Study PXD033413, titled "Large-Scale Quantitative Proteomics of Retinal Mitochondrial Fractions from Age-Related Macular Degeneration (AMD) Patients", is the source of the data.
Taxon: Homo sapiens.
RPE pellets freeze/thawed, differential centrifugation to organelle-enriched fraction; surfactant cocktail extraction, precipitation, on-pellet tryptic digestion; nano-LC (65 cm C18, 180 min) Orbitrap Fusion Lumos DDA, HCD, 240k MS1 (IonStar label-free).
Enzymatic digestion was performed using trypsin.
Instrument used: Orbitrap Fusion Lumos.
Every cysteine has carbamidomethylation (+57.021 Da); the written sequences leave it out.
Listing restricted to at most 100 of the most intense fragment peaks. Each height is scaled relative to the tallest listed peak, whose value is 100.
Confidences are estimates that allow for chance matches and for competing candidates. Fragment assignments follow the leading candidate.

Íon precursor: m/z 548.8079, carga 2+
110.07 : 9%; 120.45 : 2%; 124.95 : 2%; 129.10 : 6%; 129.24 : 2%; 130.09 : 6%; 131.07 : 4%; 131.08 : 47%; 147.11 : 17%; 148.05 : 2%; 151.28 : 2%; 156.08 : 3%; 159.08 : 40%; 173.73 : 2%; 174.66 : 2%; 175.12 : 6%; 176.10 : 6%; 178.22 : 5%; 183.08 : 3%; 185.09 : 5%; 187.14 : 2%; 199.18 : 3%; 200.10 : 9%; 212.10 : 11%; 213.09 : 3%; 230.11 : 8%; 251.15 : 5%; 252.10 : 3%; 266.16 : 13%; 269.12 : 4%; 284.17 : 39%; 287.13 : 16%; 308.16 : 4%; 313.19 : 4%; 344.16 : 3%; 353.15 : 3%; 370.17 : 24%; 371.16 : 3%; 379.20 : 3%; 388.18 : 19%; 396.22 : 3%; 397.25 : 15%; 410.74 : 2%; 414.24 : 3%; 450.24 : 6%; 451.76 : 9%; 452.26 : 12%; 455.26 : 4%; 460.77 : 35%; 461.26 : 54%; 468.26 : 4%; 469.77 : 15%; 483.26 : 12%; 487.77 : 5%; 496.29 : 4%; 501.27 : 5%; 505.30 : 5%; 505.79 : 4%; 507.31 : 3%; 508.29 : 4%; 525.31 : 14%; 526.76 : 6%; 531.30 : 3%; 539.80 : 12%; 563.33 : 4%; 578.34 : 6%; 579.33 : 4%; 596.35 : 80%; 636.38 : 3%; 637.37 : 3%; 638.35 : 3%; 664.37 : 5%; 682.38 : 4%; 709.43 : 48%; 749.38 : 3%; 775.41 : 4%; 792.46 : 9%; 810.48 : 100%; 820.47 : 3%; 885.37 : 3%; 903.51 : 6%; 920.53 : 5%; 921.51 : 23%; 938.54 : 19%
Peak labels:
| m/z | ion |
|---|---|
| 147.11 | y1 |
| 284.17 | y2 |
| 397.25 | y3 |
| 525.31 | y4 |
| 596.35 | y5 |
| 709.43 | y6 |
| 810.48 | y7 |
| 938.54 | y8 |
| 469.77 | y8^2 |
| 159.08 | b2 |
| 287.13 | b3 |
| 388.18 | b4 |
| 501.27 | b5 |
| 129.10 | y1-18 |
| 130.09 | y1-17 |
| 266.16 | y2-18 |
| 579.33 | y5-17 |
| 920.53 | y8-18 |
| 921.51 | y8-17 |
| 460.77 | y8-18^2 |
| 461.26 | y8-17^2 |
| 496.29 | y9-18^2 |
| 269.12 | b3-18 |
| 370.17 | b4-18 |
| 483.26 | b5-18 |
| 131.08 | a2 |
| 539.80 | precursor-18^2 |
| 200.10 | internal AQ |
| 212.10 | internal QT-18 |
| 230.11 | internal QT |
| 251.15 | internal LH |
| 414.24 | internal AQTI |
| 450.24 | internal AQLH |
| 110.07 | immonium H |
Peptide: SAQTIAQLHK
Assignment confidence: 0.99
Other possibilities: none
Chemical formula: C47H81N15O15
Calculated mass: 1095.6037 Da
Precursor mass error: -2.2 ppm
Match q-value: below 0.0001
Taxon: Homo sapiens
Observed mass: 1095.601 Da
Stretches of unproven order: S1-A2